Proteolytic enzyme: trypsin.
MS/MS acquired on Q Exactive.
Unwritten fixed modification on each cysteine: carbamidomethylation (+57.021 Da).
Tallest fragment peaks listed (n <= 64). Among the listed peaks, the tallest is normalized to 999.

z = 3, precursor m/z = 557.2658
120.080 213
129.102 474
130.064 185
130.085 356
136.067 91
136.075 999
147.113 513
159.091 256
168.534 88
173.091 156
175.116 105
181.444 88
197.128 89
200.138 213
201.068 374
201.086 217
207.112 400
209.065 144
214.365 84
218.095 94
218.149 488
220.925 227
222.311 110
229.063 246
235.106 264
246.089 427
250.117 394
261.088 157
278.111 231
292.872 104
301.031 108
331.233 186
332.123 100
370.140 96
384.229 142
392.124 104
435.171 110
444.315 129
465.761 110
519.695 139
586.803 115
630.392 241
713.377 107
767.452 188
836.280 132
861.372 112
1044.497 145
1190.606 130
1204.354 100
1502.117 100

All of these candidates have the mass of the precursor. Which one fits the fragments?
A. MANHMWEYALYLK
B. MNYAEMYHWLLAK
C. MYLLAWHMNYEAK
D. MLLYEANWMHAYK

B.

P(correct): 99%
Fragment annotation: y1-H2O at 129.102; y1-NH3 at 130.085; immonium Y at 136.075; y1 at 147.113; immonium W at 159.091; internal-AE-CO at 173.091; y2-H2O at 200.138; internal-AE at 201.086; internal-YA-CO at 207.112; a2 at 218.095; y2 at 218.149; b2-NH3 at 229.063; internal-YA at 235.106; b2 at 246.089; internal-NY-CO at 250.117; internal-EM at 261.088; internal-NY at 278.111; y3 at 331.233; y6 2+ at 384.229; b3-NH3 at 392.124; y4 at 444.315; y7 2+ at 465.761; y9-H2O 2+ at 586.803; y5 at 630.392; y6 at 767.452; y9 at 1190.606